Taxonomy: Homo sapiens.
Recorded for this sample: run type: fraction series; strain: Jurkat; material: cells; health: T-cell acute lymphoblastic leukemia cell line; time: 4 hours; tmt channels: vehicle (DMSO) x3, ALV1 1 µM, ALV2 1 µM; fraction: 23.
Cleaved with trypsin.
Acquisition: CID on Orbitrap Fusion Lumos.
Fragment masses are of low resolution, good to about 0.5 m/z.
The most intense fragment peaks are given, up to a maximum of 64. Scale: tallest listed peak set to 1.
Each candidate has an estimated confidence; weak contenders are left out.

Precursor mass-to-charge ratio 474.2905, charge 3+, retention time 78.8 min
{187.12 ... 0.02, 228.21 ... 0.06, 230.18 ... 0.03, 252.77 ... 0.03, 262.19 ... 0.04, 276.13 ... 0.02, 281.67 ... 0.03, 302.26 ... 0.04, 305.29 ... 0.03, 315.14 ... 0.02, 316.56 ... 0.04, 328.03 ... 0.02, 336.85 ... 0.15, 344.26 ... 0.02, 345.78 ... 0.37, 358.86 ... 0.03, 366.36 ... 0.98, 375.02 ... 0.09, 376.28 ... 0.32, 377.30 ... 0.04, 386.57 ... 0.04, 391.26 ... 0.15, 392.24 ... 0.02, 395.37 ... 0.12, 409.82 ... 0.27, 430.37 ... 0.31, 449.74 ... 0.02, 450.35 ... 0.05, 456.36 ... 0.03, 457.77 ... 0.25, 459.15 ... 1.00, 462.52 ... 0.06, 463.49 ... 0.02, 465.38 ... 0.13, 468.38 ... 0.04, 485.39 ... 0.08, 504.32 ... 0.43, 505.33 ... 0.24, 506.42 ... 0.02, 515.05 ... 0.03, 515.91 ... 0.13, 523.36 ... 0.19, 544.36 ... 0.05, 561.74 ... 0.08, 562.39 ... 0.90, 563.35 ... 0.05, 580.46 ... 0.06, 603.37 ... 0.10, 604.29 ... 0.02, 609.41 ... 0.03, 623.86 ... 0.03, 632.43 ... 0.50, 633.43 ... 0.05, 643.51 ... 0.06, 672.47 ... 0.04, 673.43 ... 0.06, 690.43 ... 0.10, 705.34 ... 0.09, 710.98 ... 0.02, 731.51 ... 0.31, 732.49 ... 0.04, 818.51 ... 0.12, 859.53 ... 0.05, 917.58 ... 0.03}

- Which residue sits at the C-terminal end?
  Lysine [K].

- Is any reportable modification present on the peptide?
  The answer is yes: a TMT 6/10/11-plex tag on the N-terminus and a TMT 6/10/11-plex tag on K9.

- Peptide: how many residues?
  Peptide length = 9 residues.

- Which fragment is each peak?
  376.28 [y1 +K[TMT6plex]]; 505.33 [y2 +E]; 562.39 [y3 +G]; 281.67 [y3++]; 690.43 [y4 +Q]; 345.78 [y4++]; 395.37 [y5++ +V]; 485.39 [b3 +[TMT6plex]-GVV]; 632.43 [b4 +F]; 731.51 [b5 +V]; 366.36 [b5++]; 859.53 [b6 +Q]; 430.37 [b6++]; 459.15 [b7++ +G]; 523.36 [b8++ +E]; 544.36 [y3-H2O]; 673.43 [y4-NH3]; 336.85 [y4-H2O++]; 377.30 [y1 13C]; 506.42 [y2 13C]; 563.35 [y3 13C]; 633.43 [b4 13C]; 732.49 [b5 13C]

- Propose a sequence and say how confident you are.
  [TMT6plex]-GVVFVQGEK[TMT6plex]
Chance of being right: 0.99

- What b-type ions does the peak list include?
  b3, b4, b5, b6, b7 and b8.